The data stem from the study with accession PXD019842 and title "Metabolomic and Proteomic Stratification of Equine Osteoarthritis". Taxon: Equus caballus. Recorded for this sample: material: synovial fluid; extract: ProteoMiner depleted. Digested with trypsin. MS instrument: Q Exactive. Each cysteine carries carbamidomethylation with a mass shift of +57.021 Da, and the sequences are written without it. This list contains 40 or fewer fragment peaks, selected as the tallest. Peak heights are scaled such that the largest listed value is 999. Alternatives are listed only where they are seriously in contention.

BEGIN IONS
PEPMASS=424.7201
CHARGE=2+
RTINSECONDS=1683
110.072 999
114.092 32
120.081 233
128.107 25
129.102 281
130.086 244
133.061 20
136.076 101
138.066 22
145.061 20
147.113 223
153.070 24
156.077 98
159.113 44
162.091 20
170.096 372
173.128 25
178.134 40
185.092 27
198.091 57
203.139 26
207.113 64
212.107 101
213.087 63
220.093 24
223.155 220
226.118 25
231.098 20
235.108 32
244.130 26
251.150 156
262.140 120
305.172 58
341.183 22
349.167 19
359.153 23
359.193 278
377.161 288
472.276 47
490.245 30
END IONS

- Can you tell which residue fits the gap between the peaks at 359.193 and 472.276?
  The gap amounts to 113.083; the matching residue is leucine or isoleucine (L/I) at residue mass 113.084.

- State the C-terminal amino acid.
  Lysine, written K.

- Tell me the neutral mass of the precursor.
  847.426 Da, found by subtracting 1.00728 from the m/z and multiplying the difference by 2.

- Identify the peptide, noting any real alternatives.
  RMALDDK
Conf.: 0.95
Also possible: none in contention

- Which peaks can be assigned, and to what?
  y1: 147.113
y2: 262.140
y3: 377.161
y4: 490.245
b3: 359.193
b4: 472.276
y1-H2O: 129.102
y1-NH3: 130.086
y2-H2O: 244.130
y3-H2O: 359.153

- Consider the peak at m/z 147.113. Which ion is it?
  The peak at m/z 147.113 comes from y1, that is, the last residue (K), charge 1+.